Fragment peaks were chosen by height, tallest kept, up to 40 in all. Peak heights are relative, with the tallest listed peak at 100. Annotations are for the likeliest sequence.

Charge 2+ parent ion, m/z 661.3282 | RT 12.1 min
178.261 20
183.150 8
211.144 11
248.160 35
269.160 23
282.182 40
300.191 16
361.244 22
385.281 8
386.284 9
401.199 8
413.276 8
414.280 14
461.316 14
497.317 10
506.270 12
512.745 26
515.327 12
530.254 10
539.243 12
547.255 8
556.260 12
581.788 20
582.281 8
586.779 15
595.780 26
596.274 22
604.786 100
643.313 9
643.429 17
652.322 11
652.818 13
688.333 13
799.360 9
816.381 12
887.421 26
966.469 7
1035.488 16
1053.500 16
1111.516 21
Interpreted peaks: y(2) +HI 269.160, y(5) +SSS 530.254, y(7) +AS 688.333, y(8) +Q 816.381, y(9) +A 887.421, y(10)++ +H 512.745, y(11) +S 1111.516, y(11)++ 556.260, y(12)++ +P 604.786, b(2) +IP 211.144, b(5) +SHA 506.270, b(10) 966.469, b(11) +S 1053.500, b(12)++ +H 595.780, y(8)-NH3 799.360, y(11)-H2O++ 547.255, y(12)-NH3++ 596.274, b(11)-H2O 1035.488, b(12)-H2O++ 586.779, a(2) 183.150, precursor-H2O++ 652.322, precursor-NH3++ 652.818
Matches:
1) IPSHAQASSSSHI | 99%
Modifications: none
Formula: C55H88N18O20
Error: -0.3 ppm
Explained intensity: 60%
Backbone bonds with an ion: 10 of 12
Order not fixed by the main ion series: A7-S8

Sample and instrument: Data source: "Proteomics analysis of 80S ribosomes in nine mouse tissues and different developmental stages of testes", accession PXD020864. Material from Mus musculus was analysed. Recorded for this sample: material: testis; time: 4 weeks postnatal; extract: 80S ribosome (monosome) proteins. Protease for the digest: trypsin. Instrument = Orbitrap Fusion Lumos; fragmentation = HCD.